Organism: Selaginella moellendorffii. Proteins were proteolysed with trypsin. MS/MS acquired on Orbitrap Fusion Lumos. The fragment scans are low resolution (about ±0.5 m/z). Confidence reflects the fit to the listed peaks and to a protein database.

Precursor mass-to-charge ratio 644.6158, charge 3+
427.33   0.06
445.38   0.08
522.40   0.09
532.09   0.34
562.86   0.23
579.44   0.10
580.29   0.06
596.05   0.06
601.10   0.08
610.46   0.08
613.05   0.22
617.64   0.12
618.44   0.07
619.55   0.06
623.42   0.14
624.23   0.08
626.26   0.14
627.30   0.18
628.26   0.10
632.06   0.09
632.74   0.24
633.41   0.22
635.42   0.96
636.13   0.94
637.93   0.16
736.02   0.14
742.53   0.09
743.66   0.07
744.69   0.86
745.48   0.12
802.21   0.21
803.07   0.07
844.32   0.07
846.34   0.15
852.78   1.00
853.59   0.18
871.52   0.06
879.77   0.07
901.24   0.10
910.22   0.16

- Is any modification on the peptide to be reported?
  Yes, the peptide is modified: oxidation on M12.

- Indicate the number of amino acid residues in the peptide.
  It has 15 residues.

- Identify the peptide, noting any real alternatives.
  LDTDPEKFDEYM[Oxidation]EQR, very strong

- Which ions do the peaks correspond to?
  y13++ = 852.78 | y11++ = 744.69 | y12++ = 802.21 | y14++ = 910.22 | y4+ = 579.44 | b9-H2O++ = 522.40 | b4+ = 445.38 | b10++ = 596.05 | y6+ = 871.52

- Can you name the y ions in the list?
  y4, y6, y11, y12, y13 and y14.

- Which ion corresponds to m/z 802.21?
  For m/z 802.21, the assignment is y12++: the last 12 residues (DPEKFDEYMEQR), charge 2+.

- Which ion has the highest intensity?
  The peak at m/z 852.78 is the ion y13++, which here means the last 13 residues (TDPEKFDEYMEQR), charge 2+.

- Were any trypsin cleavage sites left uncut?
  The number of missed sites is 1: after K7.